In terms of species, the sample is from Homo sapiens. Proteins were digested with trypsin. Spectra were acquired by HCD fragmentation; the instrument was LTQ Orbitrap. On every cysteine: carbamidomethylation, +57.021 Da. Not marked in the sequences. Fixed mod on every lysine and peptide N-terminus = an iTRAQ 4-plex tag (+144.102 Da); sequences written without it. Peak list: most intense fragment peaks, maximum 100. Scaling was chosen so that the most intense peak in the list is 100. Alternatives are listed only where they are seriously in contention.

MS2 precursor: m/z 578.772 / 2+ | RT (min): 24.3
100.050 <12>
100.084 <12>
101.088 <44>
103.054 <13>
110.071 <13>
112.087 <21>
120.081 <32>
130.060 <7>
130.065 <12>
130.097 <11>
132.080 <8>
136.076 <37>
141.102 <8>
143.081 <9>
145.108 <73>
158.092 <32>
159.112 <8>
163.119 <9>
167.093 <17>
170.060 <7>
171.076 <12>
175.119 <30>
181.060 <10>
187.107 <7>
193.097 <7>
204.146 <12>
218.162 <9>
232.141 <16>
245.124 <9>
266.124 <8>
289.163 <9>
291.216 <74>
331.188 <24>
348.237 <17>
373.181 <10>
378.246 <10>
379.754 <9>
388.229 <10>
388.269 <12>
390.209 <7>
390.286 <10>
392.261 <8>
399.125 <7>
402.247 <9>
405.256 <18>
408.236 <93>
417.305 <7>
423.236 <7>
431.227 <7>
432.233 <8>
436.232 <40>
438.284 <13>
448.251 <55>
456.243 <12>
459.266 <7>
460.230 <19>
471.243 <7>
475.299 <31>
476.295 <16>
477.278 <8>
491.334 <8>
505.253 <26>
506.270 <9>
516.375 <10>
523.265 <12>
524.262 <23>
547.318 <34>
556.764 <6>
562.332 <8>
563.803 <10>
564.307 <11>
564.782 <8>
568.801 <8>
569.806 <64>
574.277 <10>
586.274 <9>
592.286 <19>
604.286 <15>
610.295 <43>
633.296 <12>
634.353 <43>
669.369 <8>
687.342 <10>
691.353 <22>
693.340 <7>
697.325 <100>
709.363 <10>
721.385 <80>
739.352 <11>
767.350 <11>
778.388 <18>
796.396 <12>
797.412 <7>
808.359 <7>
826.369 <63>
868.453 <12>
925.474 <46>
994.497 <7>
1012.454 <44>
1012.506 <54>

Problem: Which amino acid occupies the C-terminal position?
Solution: R (arginine).

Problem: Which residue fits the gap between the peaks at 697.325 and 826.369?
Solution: The step is 129.044; glutamate (E) has residue mass 129.043 and matches it.

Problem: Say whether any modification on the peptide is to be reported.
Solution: Negative.

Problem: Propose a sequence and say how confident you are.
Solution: WESGYNTR [90%]

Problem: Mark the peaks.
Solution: 112.087 -> imm(R-17); 136.076 -> imm(Y); 145.108 -> cleaved tag; 158.092 -> y1-17; 175.119 -> y1; 331.188 -> b1; 373.181 -> y3-17; 390.209 -> y3; 432.233 -> a2; 460.230 -> b2; 586.274 -> b4-18; 592.286 -> y5-18; 604.286 -> b4; 610.295 -> y5; 697.325 -> y6; 739.352 -> a5; 767.350 -> b5; 808.359 -> y7-18; 826.369 -> y7

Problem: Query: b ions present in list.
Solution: b1, b2, b4 and b5.